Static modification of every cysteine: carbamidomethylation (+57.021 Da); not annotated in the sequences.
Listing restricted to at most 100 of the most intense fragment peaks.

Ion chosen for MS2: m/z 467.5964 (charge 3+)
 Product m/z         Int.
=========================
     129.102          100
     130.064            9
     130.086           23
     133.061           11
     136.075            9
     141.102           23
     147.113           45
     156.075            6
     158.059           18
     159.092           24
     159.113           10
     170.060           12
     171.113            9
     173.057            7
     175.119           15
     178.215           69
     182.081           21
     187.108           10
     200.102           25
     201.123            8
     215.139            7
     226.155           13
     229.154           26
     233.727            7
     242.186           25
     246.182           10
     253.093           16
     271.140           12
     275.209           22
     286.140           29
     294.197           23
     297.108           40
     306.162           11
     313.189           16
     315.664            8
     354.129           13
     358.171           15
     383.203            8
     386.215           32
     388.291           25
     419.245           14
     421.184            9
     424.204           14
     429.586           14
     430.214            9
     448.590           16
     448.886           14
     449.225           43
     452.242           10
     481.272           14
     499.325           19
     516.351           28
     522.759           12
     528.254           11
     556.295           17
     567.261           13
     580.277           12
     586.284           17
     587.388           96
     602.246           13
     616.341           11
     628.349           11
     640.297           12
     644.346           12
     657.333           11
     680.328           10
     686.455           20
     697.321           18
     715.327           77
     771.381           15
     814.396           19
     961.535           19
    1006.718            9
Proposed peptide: LK(gg)DDEVAQLKK - 99%
PTMs: a diglycine remnant of ubiquitin on K2; Molecular formula: C60H105N17O21; Calculated mass: 1399.7671 Da; Error: +0.2 ppm; Bond coverage: 8 of 10; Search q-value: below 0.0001; Protein match: L-lactate dehydrogenase B chain (LDHB, P07195); Species: Homo sapiens; Observed mass: 1399.767 Da; Order taken from the database: K2-D4
Fragment ions:
129.102	y1-H2O
130.086	y1-NH3
147.113	y1
275.209	y2
294.197	y5^2
313.189	internal AQL
358.171	b5^2
388.291	y3
499.325	y4-NH3
516.351	y4
586.284	b4
587.388	y5
602.246	internal K(gg)DDE
644.346	y10^2
686.455	y6
697.321	b5-H2O
715.327	b5
814.396	b6

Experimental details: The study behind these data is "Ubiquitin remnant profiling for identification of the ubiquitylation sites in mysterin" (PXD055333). Biological source: Homo sapiens. The sample: strain: HEK293T; material: cells; genotype: mysterin wild type overexpression; extract: K-ε-GG ubiquitin remnant peptide enrichment. Cleaved with trypsin. Fragmentation was carried out by HCD, with Orbitrap Fusion Lumos as the instrument.